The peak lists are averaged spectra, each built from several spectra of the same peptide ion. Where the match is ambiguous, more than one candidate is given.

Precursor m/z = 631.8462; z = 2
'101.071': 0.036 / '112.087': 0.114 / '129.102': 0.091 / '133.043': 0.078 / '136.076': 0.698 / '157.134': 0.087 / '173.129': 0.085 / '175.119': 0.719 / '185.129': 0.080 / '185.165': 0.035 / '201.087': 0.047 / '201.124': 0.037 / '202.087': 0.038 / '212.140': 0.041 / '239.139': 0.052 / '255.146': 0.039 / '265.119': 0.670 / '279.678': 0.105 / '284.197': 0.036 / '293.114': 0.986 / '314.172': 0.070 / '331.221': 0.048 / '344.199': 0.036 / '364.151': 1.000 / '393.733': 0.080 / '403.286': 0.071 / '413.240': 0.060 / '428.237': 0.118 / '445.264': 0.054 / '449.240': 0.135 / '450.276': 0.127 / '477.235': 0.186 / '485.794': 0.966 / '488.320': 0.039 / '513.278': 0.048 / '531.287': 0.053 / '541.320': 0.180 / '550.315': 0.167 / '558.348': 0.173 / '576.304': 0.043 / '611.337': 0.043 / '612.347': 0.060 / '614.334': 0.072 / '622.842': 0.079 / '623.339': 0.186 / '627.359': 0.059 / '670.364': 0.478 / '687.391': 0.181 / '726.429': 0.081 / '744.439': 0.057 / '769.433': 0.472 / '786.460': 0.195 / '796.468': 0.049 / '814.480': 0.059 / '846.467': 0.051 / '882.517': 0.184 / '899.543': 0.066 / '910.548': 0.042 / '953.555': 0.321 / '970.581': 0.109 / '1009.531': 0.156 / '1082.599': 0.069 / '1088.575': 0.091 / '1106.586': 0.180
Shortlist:
1. YEALVEINRR (99%)
Monoisotopic mass: 1261.6779 Da
Explained intensity: 85%
Protein match: Keratin, type I cuticular Ha4 (KRT34, O76011)
Location: 232-241
Species: Homo sapiens
Stretches of unproven order: none
What each peak is: 112.09 = immonium R-17; 136.08 = immonium Y; 157.13 = int(AL-28); 175.12 = y1; 185.13 = int(AL); 201.09 = int(EA); 265.12 = a2; 284.20 = int(ALV); 293.11 = b2; 314.17 = int(EAL); 331.22 = y2; 344.20 = y5^2; 364.15 = b3; 393.73 = y6^2; 413.24 = int(EALV); 428.24 = y3-17; 445.26 = y3; 449.24 = a4; 450.28 = y7^2; 477.24 = b4; 485.79 = y8^2; 513.28 = int(EINR); 541.32 = y4-17; 550.32 = y9^2; 558.35 = y4; 576.30 = b5; 622.84 = parent-18^2; 623.34 = parent-17^2; 670.36 = y5-17; 687.39 = y5; 769.43 = y6-17; 786.46 = y6; 882.52 = y7-17; 899.54 = y7; 953.56 = y8-17; 970.58 = y8; 1082.60 = y9-17; 1088.58 = b9

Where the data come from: Species sampled: Homo sapiens. Fragmentation = HCD.